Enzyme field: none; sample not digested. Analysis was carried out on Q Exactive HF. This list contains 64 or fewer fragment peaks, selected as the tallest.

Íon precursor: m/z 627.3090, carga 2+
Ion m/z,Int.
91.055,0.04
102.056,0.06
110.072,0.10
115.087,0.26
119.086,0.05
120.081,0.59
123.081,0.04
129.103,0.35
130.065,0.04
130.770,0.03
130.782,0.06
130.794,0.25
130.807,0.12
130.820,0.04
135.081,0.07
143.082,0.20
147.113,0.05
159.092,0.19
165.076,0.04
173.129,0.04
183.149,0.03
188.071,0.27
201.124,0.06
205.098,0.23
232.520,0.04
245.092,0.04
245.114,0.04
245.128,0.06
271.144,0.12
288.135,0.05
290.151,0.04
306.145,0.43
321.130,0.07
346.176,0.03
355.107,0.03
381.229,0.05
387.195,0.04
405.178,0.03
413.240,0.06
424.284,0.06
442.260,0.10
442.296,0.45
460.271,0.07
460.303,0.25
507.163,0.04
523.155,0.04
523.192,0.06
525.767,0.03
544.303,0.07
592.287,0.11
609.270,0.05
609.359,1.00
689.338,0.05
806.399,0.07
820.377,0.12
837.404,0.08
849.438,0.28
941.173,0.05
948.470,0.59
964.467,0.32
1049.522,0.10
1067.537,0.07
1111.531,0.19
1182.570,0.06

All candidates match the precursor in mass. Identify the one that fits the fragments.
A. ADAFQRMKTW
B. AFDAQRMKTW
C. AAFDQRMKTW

C
Matched b and y ions: 10 for A, 9 for B and 13 for C.

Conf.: 99%
Ion assignments:
205.098: y1
306.145: y2
849.438: y6
964.467: y7
1111.531: y8
1182.570: y9
143.082: b2
290.151: b3
405.178: b4
689.338: b6
820.377: b7
948.470: b8
1049.522: b9
288.135: y2-H2O
115.087: a2
544.303: QRMK internal
120.081: F immonium
159.092: W immonium